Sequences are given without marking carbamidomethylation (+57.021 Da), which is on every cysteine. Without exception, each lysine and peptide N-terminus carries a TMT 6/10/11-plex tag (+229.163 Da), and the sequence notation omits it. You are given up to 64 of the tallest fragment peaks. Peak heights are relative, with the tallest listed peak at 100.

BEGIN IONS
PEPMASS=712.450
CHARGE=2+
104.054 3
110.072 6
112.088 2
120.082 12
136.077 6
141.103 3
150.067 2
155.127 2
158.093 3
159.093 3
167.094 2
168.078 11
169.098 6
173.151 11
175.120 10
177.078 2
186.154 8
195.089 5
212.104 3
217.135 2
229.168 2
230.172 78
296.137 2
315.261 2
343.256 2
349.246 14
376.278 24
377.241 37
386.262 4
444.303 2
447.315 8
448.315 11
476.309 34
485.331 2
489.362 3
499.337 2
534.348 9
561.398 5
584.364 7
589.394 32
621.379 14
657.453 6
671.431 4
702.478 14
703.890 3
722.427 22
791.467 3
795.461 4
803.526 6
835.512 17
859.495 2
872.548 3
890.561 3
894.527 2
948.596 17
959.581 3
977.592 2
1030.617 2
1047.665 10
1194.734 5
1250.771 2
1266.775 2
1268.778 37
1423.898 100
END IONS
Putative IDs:
  FVLLTSSAK | 0.99
Mods: only the fixed ones
Formula: C61[13C]8H116N12[15N]2O17
Matched intensity: 72%
Bond coverage: 8 of 8
Protein: Isoleucine--tRNA ligase (ileS, Q0K7A0)
Protein positions: 897-905
Protein's organism: Cupriavidus necator
Residues the ladder does not order: none
Ions assigned: 120.08 (imm(F)) | 230.17 (cleaved tag) | 349.25 (a1) | 376.28 (y1) | 377.24 (b1) | 447.32 (y2) | 448.32 (a2) | 476.31 (b2) | 534.35 (y3) | 561.40 (a3) | 589.39 (b3) | 621.38 (y4) | 702.48 (b4) | 722.43 (y5) | 803.53 (b5) | 835.51 (y6) | 872.55 (b6-H2O) | 890.56 (b6) | 948.60 (y7) | 959.58 (b7-H2O) | 977.59 (b7) | 1030.62 (b8-H2O) | 1047.67 (y8) | 1423.90 (precursor)

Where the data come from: Material from Cupriavidus necator H16 was analysed. Conditions of this sample: strain: H16; material: cells. Digested with trypsin. Spectra from Q Exactive. Charge deconvolution was applied to those fragments whose charge was readable.